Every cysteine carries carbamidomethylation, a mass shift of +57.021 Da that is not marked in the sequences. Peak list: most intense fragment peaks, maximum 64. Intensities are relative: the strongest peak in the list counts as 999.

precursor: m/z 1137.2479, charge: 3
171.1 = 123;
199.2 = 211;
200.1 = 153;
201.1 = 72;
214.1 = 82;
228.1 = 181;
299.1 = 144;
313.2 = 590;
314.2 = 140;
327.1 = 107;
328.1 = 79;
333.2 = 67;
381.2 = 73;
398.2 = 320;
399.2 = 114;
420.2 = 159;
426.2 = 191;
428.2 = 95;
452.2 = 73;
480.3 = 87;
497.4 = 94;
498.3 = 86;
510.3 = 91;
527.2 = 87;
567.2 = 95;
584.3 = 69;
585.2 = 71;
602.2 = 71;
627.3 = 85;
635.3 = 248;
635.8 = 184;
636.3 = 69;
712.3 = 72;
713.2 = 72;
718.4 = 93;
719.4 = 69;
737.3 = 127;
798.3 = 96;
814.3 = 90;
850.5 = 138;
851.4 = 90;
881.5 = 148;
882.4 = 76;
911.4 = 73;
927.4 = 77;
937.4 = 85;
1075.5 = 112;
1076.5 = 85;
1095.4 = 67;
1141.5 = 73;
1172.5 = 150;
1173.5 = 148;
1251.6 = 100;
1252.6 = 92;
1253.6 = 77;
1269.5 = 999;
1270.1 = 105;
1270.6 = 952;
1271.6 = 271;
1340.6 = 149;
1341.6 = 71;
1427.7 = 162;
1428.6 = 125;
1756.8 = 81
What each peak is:
mz,ion
333.2,y2
420.2,y3
718.4,y6
881.5,y7
1075.5,y9
1172.5,y10
1269.5,y11
635.3,y11^2
1340.6,y12
1427.7,y13
1756.8,y16
199.2,b2
313.2,b3
426.2,b4
497.4,b5
1251.6,y11-18
480.3,b5-17
171.1,a2
398.2,a4
882.4,y7 iso1
1076.5,y9 iso1
1341.6,y12 iso1
1428.6,y13 iso1
Top hit: VVNLAEGNETAETILVSEISAPPGHYNAISWK, probability 90%
Formula: C152H237N39O50
Calculated mass: 3408.7201 Da
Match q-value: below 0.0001
Protein: DUF4382 domain-containing protein (Tery_2785, Q110V8)
Taxon: Trichodesmium erythraeum
Precursor neutral mass: 3408.722 Da

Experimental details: The sample analysed here came from Trichodesmium erythraeum IMS101. Conditions of this sample: strain: IMS101. Proteolysis was carried out with trypsin. MS instrument: Orbitrap Fusion. Fragment masses are of low resolution, good to about 0.5 m/z.